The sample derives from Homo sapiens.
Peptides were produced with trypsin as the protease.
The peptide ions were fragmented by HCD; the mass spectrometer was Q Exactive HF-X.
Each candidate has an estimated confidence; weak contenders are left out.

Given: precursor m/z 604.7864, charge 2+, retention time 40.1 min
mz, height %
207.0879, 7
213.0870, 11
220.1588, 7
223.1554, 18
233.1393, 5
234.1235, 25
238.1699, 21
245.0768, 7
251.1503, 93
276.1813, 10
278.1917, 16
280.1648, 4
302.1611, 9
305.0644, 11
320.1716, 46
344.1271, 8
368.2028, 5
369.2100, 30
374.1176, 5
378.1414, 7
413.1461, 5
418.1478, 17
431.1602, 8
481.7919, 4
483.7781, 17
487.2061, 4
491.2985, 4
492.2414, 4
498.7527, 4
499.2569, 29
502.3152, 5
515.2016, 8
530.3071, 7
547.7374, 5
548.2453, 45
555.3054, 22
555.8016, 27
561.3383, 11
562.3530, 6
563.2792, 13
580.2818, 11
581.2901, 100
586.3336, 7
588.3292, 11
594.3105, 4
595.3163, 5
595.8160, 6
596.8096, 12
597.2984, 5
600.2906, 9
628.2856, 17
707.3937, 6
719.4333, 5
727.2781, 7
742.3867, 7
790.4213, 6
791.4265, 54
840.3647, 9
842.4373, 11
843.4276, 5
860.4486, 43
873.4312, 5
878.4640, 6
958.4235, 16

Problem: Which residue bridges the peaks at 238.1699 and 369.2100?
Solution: Observed difference: 131.0401. Matching residue: methionine (M). Residue mass: 131.0405.

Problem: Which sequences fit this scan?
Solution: IHS[Phospho]PIPDMSK[Label:2H(4)] - 0.99

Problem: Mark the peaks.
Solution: y2 (238.1699) | y3 (369.2100) | y5 (581.2901) | y7 (791.4265) | y8 (958.4235) | y9^2+ (548.2453) | b2 (251.1503) | b3 (418.1478) | b4 (515.2016) | b5 (628.2856) | b7 (840.3647) | y2-18 (220.1588) | y5-18 (563.2792) | y8-98 (860.4486) | y9-98^2+ (499.2569) | b2-18 (233.1393) | b3-98 (320.1716) | b5-98 (530.3071) | b7-98 (742.3867) | b8-98 (873.4312) | a2 (223.1554) | a4 (487.2061) | a5 (600.2906) | p-98^2+ (555.8016) | internal-PD (213.0870) | internal-HS[Phospho] (305.0644) | internal-PDM (344.1271) | internal-S[Phospho]PI (378.1414) | internal-PDMS (431.1602)

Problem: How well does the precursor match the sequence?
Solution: Calc. m/z 604.7878, error -2.3 ppm.

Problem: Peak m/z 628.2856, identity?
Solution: Peak at m/z 628.2856, assigned b5: the first 5 residues (IHSPI), charge 1+.

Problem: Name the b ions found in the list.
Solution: b2, b3, b4, b5 and b7.

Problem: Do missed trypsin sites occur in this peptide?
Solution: Count: 0.